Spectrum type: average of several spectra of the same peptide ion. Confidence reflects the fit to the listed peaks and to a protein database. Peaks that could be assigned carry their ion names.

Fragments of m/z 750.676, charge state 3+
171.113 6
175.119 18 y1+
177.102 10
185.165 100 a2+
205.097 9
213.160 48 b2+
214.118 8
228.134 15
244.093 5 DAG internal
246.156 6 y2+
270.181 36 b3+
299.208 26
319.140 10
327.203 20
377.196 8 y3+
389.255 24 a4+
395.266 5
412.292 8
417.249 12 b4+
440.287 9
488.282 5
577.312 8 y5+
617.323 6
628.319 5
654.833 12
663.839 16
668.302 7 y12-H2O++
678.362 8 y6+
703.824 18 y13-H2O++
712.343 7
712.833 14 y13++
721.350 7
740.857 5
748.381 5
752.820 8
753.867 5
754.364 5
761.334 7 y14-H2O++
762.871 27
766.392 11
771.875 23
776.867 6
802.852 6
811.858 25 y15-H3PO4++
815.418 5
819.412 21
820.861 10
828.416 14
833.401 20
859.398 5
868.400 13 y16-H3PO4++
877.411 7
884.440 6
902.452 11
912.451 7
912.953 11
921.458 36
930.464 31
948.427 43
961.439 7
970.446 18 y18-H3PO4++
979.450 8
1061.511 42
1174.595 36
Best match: VLGFIT[Phospho]DAGGRTSH[Phospho]TSIMAR
P(correct): 60%
Also possible: VLGFITDAGGRT[Phospho]SH[Phospho]TSIMAR (30%); VLGFITDAGGRTS[Phospho]H[Phospho]TSIMAR (5%)

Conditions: This sample is of Escherichia coli origin. Method used for fragmentation: HCD.